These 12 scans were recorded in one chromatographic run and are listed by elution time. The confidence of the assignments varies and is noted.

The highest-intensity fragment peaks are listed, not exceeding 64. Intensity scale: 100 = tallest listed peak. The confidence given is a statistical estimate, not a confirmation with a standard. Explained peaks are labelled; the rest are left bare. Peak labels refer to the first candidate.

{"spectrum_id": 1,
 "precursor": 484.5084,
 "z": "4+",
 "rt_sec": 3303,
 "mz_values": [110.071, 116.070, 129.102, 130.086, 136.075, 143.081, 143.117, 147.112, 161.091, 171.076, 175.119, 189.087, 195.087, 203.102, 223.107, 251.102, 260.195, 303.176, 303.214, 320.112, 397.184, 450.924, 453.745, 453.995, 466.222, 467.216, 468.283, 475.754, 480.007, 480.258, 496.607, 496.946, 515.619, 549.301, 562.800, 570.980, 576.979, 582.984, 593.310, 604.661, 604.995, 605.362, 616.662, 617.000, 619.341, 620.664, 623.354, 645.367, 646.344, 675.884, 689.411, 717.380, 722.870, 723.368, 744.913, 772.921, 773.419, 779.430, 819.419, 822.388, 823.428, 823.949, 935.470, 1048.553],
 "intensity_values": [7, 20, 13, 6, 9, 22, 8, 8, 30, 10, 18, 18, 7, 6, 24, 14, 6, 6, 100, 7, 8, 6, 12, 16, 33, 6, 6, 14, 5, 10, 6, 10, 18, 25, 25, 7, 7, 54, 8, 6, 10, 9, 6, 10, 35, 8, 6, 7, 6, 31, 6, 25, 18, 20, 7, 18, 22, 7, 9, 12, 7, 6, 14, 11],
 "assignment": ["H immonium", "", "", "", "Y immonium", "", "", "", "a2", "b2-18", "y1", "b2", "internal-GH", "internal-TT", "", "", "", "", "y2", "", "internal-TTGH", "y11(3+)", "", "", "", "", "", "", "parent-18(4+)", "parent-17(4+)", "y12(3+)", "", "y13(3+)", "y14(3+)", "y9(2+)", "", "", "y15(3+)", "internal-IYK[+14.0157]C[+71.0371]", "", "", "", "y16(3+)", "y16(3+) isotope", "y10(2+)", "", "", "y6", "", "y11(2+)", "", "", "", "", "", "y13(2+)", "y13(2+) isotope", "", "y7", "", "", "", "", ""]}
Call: STTTGHLIYK[+14.0157]C[+71.0371]GGIDKR (0.40)

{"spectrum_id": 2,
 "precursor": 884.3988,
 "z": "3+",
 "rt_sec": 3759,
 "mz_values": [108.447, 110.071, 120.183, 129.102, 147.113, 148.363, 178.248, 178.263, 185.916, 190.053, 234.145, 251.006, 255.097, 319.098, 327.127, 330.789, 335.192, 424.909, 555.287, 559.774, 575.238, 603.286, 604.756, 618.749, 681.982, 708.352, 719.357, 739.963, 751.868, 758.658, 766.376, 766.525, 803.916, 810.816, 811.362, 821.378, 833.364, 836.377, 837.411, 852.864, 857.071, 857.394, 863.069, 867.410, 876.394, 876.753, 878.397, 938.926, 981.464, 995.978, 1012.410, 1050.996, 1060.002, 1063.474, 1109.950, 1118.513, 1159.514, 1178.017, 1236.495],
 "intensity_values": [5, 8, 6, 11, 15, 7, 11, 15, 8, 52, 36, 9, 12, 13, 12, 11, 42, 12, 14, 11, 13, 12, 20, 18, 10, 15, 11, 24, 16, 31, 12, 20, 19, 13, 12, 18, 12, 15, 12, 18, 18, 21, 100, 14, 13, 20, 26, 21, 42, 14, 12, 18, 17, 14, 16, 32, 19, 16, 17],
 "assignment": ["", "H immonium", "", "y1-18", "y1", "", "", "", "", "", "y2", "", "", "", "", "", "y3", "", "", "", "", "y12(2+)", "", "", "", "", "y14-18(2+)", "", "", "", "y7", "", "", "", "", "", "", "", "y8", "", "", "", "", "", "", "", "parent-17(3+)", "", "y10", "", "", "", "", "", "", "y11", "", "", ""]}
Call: M[+15.9949]ESQQLSN[+0.9840]YPHISHGSAC[+71.0371]ASVTSK via the M+1 peak (0.55) / M[+15.9949]ESQ[+0.9840]QLSNYPHISHGSAC[+71.0371]ASVTSK via the M+1 peak (0.15) / M[+15.9949]ESQQ[+0.9840]LSNYPHISHGSAC[+71.0371]ASVTSK via the M+1 peak (0.15)

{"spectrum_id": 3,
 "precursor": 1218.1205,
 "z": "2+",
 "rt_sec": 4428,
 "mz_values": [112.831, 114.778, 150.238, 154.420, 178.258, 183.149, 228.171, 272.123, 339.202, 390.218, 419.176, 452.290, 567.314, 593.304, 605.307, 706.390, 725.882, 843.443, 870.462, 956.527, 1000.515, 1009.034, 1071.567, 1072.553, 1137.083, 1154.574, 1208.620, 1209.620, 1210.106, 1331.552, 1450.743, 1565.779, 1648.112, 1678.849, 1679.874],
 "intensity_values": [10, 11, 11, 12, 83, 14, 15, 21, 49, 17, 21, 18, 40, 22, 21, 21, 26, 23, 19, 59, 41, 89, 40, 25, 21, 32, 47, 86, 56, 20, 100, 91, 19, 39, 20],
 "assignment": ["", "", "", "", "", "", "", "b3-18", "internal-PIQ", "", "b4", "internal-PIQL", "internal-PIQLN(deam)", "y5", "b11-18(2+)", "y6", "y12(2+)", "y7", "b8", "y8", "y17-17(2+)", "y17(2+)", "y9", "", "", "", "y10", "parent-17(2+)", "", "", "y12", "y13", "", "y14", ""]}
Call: STTEPIQLN(deam)NKHDLHLRPGTY (0.95)
Explained intensity: 70%

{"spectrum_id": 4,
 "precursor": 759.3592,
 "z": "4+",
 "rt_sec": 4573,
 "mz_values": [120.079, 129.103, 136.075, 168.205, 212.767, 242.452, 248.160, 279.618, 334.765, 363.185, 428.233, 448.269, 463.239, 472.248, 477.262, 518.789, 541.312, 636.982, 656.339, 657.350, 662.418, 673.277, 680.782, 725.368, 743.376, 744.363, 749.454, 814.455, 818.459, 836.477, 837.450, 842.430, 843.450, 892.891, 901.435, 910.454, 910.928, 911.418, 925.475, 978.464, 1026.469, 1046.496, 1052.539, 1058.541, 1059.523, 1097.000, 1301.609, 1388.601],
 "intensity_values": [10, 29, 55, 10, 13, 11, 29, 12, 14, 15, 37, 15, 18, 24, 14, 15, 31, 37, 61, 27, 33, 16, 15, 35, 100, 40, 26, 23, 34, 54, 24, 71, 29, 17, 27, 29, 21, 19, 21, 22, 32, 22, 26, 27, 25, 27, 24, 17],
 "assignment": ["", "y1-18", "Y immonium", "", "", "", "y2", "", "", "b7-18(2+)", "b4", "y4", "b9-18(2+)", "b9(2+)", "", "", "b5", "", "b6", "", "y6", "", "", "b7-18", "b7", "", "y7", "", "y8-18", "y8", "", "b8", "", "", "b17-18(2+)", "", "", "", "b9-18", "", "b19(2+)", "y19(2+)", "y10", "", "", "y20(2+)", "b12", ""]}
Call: RDGVLDSVTDQDSKDSTYS(-h2o)M(ox)SSTLSLTK (0.55) / RDGVLDSVTDQDSKDST(-h2o)YSM(ox)SSTLSLTK (0.10) / RDGVLDSVTDQDS(-h2o)KDSTYSM(ox)SSTLSLTK (0.10) / RDGVLDSVTDQDSKDS(-h2o)TYSM(ox)SSTLSLTK (0.10)

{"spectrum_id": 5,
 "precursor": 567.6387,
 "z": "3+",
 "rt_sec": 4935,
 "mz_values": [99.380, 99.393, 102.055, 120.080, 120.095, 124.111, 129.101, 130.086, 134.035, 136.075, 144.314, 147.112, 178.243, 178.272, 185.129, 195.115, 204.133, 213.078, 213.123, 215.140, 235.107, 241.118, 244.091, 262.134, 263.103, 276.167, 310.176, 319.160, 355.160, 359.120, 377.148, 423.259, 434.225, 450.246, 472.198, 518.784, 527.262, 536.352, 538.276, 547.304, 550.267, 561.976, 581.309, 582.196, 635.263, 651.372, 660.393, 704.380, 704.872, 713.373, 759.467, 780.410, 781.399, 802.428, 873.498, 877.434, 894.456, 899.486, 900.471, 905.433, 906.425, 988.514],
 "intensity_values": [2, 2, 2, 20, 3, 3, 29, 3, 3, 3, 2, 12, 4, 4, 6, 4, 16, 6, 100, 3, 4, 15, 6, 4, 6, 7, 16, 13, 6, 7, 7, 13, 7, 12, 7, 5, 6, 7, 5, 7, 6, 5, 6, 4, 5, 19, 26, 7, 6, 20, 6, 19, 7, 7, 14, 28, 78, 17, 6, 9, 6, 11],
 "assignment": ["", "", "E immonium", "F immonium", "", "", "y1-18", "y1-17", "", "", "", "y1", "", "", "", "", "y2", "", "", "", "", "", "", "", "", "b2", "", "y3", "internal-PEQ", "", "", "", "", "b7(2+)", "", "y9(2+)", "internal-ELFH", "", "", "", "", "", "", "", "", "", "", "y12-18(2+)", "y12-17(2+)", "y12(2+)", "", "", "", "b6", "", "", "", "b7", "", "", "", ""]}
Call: FKELFHPEQLIN(deam)GK (0.99)
Explained intensity: 27%

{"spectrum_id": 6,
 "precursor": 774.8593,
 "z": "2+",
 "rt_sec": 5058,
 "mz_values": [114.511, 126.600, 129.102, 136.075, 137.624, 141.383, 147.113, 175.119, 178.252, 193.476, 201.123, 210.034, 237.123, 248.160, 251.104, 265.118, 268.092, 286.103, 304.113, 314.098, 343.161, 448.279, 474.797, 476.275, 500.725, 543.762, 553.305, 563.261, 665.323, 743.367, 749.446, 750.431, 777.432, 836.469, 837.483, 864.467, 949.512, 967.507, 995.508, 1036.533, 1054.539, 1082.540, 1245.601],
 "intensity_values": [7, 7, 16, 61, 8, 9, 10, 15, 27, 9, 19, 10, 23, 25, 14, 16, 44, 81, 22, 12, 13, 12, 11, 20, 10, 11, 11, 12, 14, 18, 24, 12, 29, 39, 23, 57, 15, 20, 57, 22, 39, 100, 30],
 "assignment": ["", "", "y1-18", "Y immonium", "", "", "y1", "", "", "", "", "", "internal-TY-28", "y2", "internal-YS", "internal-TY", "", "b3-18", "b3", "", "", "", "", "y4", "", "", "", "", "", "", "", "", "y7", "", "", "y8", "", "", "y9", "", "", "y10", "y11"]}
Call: DSTYSMSSTLS(fo)LTK (0.35) / DSTYSMSS(fo)TLSLTK (0.20) / DSTYSMS(fo)STLSLTK (0.15) / DSTYSMSST(fo)LSLTK (0.10)

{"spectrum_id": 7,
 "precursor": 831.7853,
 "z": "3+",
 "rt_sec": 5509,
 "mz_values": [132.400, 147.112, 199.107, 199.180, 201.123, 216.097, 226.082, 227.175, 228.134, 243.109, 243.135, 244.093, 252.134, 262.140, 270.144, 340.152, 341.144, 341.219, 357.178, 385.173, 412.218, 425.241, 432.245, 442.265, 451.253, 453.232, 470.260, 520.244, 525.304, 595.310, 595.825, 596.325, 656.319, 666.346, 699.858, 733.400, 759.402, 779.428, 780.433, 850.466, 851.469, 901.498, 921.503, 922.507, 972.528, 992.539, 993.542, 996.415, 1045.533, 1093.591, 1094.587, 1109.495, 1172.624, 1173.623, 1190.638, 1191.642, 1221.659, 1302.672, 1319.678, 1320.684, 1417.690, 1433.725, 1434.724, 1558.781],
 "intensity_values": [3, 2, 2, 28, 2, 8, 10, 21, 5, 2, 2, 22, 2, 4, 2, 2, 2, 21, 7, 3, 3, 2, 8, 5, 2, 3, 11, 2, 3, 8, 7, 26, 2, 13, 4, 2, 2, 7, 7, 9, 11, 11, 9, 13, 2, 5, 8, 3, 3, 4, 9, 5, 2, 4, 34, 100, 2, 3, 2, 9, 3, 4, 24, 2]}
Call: no confident match

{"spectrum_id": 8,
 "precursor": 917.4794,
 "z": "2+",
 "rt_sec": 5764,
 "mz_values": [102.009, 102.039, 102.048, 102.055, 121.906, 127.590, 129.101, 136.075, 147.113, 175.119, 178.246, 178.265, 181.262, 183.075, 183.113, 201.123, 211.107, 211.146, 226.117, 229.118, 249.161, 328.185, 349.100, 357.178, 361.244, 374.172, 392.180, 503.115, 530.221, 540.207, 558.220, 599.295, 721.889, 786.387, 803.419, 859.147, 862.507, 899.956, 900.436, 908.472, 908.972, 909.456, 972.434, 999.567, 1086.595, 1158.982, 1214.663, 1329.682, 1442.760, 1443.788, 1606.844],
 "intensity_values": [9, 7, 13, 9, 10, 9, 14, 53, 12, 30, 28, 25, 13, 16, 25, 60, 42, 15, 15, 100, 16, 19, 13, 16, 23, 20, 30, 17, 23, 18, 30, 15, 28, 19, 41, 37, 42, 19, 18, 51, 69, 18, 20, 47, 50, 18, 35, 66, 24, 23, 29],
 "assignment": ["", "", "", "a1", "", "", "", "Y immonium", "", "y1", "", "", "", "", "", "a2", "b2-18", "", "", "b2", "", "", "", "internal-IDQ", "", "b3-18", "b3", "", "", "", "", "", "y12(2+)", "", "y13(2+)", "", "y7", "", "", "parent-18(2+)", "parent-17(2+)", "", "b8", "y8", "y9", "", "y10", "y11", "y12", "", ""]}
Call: (ac)-SVYIDQSHSLNLFLR (0.60)

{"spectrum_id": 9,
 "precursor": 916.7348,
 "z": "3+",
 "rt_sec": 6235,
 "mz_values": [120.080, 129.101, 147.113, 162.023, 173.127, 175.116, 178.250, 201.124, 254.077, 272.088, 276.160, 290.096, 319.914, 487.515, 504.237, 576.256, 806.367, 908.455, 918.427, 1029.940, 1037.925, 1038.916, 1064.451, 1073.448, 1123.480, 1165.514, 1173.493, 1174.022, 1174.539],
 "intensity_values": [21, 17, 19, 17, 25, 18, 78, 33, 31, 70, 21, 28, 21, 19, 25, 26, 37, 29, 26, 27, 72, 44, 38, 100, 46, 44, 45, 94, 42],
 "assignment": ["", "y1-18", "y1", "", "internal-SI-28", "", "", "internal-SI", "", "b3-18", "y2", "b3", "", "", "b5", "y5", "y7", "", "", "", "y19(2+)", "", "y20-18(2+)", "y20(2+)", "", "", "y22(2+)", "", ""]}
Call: DSSITVAGSSGLSENEIEQMVNDAEK and a potassium ion in place of a proton (+37.956 Da), position not fixed by the fragments (0.40)

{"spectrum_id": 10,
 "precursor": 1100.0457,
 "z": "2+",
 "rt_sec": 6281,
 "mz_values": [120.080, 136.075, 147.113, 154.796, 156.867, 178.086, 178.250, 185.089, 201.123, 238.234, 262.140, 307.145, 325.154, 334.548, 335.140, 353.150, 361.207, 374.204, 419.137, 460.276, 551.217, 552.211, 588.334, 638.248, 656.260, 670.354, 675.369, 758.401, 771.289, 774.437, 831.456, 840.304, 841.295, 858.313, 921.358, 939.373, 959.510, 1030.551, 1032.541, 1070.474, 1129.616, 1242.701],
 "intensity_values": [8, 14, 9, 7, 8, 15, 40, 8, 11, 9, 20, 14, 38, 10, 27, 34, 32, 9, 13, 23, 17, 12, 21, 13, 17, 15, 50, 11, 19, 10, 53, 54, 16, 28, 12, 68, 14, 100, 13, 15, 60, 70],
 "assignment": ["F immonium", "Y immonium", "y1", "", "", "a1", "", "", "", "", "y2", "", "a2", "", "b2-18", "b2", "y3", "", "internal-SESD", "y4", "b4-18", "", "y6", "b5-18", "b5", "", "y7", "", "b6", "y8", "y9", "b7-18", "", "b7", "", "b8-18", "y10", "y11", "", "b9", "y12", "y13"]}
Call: (ac)-YFSESDSVLVAQGVSGAVVDK (0.85)
Explained intensity: 81%

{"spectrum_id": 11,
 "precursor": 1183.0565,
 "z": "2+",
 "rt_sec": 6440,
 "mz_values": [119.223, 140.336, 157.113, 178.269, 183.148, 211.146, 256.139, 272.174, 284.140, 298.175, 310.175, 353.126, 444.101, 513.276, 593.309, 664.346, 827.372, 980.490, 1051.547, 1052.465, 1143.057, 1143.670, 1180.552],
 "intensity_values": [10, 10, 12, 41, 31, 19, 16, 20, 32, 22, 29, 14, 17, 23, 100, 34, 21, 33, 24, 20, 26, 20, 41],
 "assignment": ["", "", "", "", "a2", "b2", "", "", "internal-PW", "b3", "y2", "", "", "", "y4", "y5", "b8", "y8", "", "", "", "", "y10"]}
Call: PISGWNGDNMIEATTNAPWYK (0.90)
Explained intensity: 59% | Cleavage: one end was not made by the enzyme

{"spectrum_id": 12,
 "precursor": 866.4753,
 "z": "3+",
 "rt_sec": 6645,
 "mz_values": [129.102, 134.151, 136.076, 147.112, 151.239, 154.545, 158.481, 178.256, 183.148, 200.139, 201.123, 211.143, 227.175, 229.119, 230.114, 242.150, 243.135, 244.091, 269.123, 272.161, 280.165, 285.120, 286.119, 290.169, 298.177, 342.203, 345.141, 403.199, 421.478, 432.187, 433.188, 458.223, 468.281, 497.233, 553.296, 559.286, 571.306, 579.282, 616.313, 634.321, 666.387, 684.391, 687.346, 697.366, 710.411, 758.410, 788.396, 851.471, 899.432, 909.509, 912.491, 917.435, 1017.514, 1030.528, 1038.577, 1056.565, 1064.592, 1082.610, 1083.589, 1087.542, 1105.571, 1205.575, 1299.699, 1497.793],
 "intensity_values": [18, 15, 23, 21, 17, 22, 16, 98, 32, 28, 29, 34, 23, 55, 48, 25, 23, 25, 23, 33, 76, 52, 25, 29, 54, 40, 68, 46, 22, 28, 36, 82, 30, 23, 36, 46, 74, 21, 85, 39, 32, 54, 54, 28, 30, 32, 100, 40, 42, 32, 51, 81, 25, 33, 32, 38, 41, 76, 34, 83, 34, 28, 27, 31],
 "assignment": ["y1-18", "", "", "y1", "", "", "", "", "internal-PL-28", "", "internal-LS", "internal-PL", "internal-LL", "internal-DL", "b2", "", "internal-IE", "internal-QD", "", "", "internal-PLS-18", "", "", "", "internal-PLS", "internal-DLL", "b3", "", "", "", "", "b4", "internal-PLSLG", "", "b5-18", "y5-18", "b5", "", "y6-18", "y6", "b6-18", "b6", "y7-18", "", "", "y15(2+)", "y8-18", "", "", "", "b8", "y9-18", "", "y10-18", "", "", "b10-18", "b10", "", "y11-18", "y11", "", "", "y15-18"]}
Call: TQDLLLLDVAPLSLGIETAGGIMT(fo)K (0.30)

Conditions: Yeast (Saccharomyces cerevisiae) strains expressing HA-tagged Tom40 or a Tom40-18 variant were compared with a pdr5-deletion strain carrying the empty p426-ADH vector, four replicates each. The design likely probes proteins associated with the mitochondrial outer membrane translocase Tom40. The sample: organism: Saccharomyces cerevisiae. Proteolytic enzyme: trypsin. Ion dissociation was performed by HCD.